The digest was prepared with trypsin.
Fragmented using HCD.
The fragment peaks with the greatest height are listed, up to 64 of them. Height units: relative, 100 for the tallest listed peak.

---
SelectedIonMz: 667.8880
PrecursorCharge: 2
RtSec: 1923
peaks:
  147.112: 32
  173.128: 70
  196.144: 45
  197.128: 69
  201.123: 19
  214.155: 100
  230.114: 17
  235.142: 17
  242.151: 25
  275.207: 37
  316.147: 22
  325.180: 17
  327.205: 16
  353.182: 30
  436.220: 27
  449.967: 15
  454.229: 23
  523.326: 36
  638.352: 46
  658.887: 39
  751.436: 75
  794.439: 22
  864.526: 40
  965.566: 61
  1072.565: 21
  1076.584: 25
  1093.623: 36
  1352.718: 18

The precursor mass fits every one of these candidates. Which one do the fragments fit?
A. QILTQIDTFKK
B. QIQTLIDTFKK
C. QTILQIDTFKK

Best fit: B

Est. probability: 99%
Fragment ions:
- 147.11: y1
- 214.16: a2
- 230.11: int(QT)
- 242.15: b2
- 275.21: y2
- 353.18: b3-NH3
- 454.23: b4-NH3
- 523.33: y4
- 638.35: y5
- 658.89: precursor-H2O++
- 751.44: y6
- 794.44: b7-H2O
- 864.53: y7
- 965.57: y8
- 1076.58: y9-NH3
- 1093.62: y9